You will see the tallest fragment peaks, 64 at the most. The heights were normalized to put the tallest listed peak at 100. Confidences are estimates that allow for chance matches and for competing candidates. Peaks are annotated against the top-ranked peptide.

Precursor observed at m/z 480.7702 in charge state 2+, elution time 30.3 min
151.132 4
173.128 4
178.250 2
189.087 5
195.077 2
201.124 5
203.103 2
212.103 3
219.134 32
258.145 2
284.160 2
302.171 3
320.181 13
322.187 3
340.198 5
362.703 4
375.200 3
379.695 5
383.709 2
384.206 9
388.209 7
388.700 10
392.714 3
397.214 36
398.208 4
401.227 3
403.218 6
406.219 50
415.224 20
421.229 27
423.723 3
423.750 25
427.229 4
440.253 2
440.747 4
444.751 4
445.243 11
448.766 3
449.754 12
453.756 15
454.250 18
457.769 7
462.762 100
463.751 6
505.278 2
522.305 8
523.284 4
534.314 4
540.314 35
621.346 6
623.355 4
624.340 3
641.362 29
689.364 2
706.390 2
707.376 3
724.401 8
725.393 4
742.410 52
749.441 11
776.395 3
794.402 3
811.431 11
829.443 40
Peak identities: 219.134 y2 +SL, 320.181 y3 +T, 421.229 y4 +T, 534.314 y5 +L, 621.346 y6 +S, 749.441 y7 +K, 423.750 y8²⁺ +P, 212.103 b2 +NP, 340.198 b3 +K, 427.229 b4 +S, 540.314 b5 +L, 641.362 b6 +T, 742.410 b7 +T, 829.443 b8 +S, 415.224 b8²⁺, 201.124 y2-H2O, 302.171 y3-H2O, 403.218 y4-H2O, 195.077 b2-NH3, 322.187 b3-H2O, 522.305 b5-H2O, 523.284 b5-NH3, 623.355 b6-H2O, 624.340 b6-NH3, 724.401 b7-H2O, 362.703 b7-H2O²⁺, 811.431 b8-H2O, 406.219 b8-H2O²⁺, 189.087 internal TS, 203.103 internal TT
Peptide: NPKSLTTSL
Estimated confidence: 99%
Not ruled out: none close
Chemical formula: C41H73N11O15
Monoisotopic mass: 959.5288 Da
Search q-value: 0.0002
Precursor neutral mass: 959.526 Da

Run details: The sample was prepared from Homo sapiens. Recorded for this sample: material: CD34-enriched hematopoietic progenitor cells from mobilized blood; clinical group: benign (no hematological malignancy); extract: HLA class I peptides (W6/32 immunoaffinity); method: nano-LC-MS/MS, Orbitrap Fusion Lumos, CID, positive. The peptides were measured without protease digestion. Method used for fragmentation: CID.